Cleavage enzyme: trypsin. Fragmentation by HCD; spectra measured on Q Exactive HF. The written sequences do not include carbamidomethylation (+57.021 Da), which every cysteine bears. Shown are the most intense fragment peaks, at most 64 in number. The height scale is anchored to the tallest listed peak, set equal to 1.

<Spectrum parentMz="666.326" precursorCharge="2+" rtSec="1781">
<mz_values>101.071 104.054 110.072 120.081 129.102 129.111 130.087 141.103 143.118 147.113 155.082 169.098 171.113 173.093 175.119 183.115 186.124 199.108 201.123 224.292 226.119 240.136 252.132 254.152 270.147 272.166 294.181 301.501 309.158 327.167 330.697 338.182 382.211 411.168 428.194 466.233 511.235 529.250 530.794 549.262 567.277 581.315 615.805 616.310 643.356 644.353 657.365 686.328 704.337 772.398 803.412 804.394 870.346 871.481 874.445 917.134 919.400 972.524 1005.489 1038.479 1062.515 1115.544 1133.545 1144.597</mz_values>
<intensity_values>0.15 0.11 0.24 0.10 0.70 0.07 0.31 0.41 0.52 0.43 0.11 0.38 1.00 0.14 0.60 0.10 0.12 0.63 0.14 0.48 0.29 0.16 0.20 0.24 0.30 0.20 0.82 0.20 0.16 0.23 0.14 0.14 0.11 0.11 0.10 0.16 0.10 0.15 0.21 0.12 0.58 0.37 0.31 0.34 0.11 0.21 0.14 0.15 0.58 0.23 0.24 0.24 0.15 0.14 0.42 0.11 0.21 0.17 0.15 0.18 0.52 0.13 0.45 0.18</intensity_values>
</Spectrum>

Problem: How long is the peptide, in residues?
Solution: Its length is 13 residues.

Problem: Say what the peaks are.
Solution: 104.05 is Imm-M, 110.07 is Imm-H, 120.08 is Imm-F, 129.10 is y1-H2O+, 130.09 is y1-NH3+, 141.10 is PA-CO internal, 147.11 is y1+, 169.10 is PA internal, 171.11 is a2+, 199.11 is b2+, 226.12 is PAG internal, 252.13 is b3-H2O+, 270.15 is b3+, 294.18 is y2+, 309.16 is b4-H2O+, 327.17 is b4+, 338.18 is VHT internal, 466.23 is y4+, 511.24 is b6-H2O+, 529.25 is b6+, 549.26 is y5-H2O+, 567.28 is y5+, 615.81 is y12++, 616.31 is y12++ iso1, 686.33 is y6-H2O+, 704.34 is y6+, 803.41 is y7+, 874.45 is y8+, 1005.49 is y9+, 1038.48 is b11+, 1062.52 is y10+, 1115.54 is y11-H2O+, 1133.55 is y11+

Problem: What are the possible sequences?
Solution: TPAGMAVHTGDFK
Match probability: 0.99